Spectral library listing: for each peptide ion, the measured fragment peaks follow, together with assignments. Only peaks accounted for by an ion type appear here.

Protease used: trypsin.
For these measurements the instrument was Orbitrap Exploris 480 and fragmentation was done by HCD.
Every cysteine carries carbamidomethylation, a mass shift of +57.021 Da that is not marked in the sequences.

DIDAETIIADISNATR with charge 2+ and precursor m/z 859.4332
102.0544 18.4 (immonium E)
201.1220 20.5 (a2)
229.1178 13.7 (b2)
344.1429 21.6 (b3)
415.1763 13.5 (b4)
461.2414 8.6 (y4)
544.2162 12.5 (b5)
548.2751 15.5 (y5)
627.2649 24.7 (b6-H2O)
661.3564 18.1 (y6)
758.3449 13.8 (b7)
776.3870 38.7 (y7)
847.4295 59.5 (y8)
850.4274 21.0 (p-H2O^2+)
960.5027 100.0 (y9)
1073.5845 27.6 (y10)
1174.6405 36.8 (y11)
1303.6588 21.6 (y12)
Estimated confidence: 99%